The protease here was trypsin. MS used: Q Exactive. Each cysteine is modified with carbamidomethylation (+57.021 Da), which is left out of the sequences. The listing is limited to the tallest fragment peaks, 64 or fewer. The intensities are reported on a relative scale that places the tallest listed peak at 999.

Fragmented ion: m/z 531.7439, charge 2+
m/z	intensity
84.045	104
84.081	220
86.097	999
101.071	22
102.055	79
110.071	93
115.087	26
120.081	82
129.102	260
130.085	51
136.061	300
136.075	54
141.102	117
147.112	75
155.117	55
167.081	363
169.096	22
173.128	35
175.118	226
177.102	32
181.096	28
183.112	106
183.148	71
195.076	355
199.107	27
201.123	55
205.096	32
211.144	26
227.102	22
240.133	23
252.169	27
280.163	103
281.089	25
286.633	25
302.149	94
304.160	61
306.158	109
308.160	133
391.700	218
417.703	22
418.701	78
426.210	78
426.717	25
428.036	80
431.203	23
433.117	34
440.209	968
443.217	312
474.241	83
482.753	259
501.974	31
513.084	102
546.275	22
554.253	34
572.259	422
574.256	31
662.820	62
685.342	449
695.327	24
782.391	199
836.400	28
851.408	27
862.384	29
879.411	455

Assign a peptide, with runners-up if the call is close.
LS(ph)PLEHMR
Reliability: firm

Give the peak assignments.
Imm-E-H2O 84.045; Imm-L/I 86.097; Imm-E 102.055; Imm-H 110.071; y1 175.118; b2-H3PO4 183.112; PL-CO internal 183.148; PL internal 211.144; b3-H3PO4 280.163; b2 281.089; y4(2+) 286.633; y2 306.158; y6(2+) 391.700; y7-H3PO4(2+) 426.210; y3 443.217; parent-H3PO4(2+) 482.753; y4-H2O 554.253; y4 572.259; y5 685.342; y6 782.391

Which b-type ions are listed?
b2.

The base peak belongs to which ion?
Peak m/z 86.097 -> Imm-L/I: the immonium ion of leucine or isoleucine.

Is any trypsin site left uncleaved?
None present.

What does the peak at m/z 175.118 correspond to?
The peak at m/z 175.118 is the ion y1, which here means the last residue (R), charge 1+.